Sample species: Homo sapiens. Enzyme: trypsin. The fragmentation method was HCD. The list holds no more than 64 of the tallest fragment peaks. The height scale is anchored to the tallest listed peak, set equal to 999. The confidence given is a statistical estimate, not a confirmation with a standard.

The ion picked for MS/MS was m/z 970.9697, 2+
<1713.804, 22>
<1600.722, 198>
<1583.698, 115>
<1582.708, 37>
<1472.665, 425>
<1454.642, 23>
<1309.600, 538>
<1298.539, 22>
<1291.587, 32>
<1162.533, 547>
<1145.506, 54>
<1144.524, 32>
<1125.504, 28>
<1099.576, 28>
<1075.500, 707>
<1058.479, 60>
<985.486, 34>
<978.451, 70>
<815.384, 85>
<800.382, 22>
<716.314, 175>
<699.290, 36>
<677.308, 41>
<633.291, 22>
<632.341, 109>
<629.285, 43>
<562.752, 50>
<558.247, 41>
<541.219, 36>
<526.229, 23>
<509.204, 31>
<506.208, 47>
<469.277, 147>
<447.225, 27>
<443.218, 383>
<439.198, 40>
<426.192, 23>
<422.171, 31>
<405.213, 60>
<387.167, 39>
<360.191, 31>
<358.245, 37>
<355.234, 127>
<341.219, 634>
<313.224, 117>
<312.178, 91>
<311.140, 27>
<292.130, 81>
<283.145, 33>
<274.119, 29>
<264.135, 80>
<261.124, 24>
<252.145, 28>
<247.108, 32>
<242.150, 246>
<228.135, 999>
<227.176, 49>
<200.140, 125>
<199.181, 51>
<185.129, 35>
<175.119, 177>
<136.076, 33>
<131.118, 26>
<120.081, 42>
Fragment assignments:
y(1)	175.119
y(2)	312.178
y(3)	443.218
y(4)	558.247
y(5)	629.285
y(6)	716.314
y(7)	815.384
y(8)	978.451
y(9)	1075.500
y(10)	1162.533
y(11)	1309.600
y(12)	1472.665
y(13)	1600.722
y(14)	1713.804
b(2)	228.135
b(3)	341.219
b(4)	469.277
b(5)	632.341
y(3)-NH3	426.192
y(4)-NH3	541.219
y(6)-NH3	699.290
y(9)-NH3	1058.479
y(10)-H2O	1144.524
y(10)-NH3	1145.506
y(11)-H2O	1291.587
y(12)-H2O	1454.642
y(13)-H2O	1582.708
y(13)-NH3	1583.698
a(2)	200.140
a(3)	313.224
internal-LI-CO	199.181
internal-LI	227.176
internal-IQ	242.150
internal-PY	261.124
internal-QY-CO	264.135
internal-YF-CO	283.145
internal-QY	292.130
internal-YF	311.140
internal-LIQ	355.234
internal-PYV	360.191
internal-IQY	405.213
internal-QYF	439.198
internal-SPYV	447.225
internal-QYFS	526.229
internal-PYVSAD	633.291
imm F	120.081
imm Y	136.076
Peptide call: [+43.0058]-ALIQYFSPYVSADMHR, confident, 99%
Calculated monoisotopic mass: 1939.9251 Da | Precursor error: -0.1 ppm | Intensity explained: 93% | From protein: COP9 signalosome complex subunit 1 (GPS1, Q13098) | Position in protein: 373-388 | Taxon: Homo sapiens